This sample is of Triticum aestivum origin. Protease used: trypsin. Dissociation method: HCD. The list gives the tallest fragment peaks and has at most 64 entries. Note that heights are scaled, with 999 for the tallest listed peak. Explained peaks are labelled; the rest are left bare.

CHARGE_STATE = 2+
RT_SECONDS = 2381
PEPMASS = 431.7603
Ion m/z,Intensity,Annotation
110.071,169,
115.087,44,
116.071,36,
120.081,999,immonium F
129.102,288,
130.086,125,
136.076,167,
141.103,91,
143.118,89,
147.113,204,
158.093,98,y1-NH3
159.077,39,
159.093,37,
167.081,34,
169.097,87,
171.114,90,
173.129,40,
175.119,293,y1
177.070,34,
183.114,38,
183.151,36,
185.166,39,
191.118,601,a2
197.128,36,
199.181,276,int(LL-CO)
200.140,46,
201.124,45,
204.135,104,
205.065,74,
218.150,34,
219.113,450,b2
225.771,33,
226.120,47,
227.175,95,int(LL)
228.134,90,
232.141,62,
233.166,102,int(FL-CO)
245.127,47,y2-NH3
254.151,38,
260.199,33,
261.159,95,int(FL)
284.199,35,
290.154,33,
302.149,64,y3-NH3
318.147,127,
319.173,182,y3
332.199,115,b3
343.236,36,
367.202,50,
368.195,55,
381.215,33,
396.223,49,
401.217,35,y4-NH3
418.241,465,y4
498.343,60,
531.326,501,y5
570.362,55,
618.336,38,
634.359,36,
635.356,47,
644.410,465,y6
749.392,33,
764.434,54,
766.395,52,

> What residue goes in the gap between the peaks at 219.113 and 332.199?
Peak-to-peak difference 113.086; matches leucine or isoleucine (L/I), residue mass 113.084.

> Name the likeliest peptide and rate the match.
AFLLVGSR, secure, 99%

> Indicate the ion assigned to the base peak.
m/z 120.081 represents immonium F, namely the immonium ion of phenylalanine.

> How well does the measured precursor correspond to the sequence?
Since the calculated m/z is 431.7609, the error works out to -1.4 ppm.

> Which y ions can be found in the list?
y1, y3, y4, y5 and y6.